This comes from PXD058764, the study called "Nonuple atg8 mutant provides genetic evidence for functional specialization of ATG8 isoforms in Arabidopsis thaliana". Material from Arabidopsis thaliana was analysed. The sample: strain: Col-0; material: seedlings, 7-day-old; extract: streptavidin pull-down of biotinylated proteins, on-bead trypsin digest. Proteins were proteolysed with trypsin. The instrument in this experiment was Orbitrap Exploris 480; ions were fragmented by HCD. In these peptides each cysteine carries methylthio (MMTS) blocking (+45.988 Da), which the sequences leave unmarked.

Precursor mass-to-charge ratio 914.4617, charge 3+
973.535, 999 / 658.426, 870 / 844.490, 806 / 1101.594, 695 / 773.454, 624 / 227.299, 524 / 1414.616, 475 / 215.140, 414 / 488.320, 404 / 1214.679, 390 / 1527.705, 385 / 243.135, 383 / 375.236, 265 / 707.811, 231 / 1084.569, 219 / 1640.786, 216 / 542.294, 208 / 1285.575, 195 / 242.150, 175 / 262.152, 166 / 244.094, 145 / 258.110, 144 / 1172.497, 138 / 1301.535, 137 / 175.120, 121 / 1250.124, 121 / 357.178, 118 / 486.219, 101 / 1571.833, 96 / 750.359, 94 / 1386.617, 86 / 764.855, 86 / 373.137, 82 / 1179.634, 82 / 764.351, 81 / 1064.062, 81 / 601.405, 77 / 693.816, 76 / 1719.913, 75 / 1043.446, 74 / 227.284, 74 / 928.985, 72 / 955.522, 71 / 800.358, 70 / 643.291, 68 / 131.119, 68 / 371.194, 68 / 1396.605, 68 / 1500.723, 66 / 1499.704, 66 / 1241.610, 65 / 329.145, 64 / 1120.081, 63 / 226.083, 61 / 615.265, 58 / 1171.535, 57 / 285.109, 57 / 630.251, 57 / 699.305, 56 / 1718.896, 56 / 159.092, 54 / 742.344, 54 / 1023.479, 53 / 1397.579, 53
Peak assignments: 175.120: y1, 215.140: a2, 226.083: internal EN-H2O, 242.150: internal LQ, 243.135: b2, 244.094: internal EN, 258.110: internal QE, 262.152: y2, 329.145: internal QEA, 357.178: b3, 371.194: internal LQE, 373.137: internal ENE, 375.236: y3, 486.219: b4, 488.320: y4, 542.294: y10-H2O++, 601.405: y5, 615.265: b5, 643.291: b11++, 658.426: y6, 699.305: b12-NH3++, 707.811: b12++, 764.351: b13++, 764.855: b13++ M+1, 773.454: y7, 844.490: y8, 955.522: y9-H2O, 973.535: y9, 1023.479: b9, 1064.062: y19++, 1084.569: y10-NH3, 1101.594: y10, 1214.679: y11, 1241.610: y22-NH3++, 1250.124: y22++, 1285.575: b11, 1386.617: a12, 1396.605: b12-H2O, 1397.579: b12-NH3, 1414.616: b12, 1499.704: a13, 1527.705: b13, 1571.833: y14, 1640.786: b14, 1718.896: y15, 1719.913: y15 M+1
Proposed sequence: IENEEGLTHFDEILQEADGIILSR [0.99]
Theoretical neutral mass: 2740.3556 Da | Precursor mass error: +2.8 ppm | Share of listed intensity explained: 85% | Precursor neutral mass: 2740.363 Da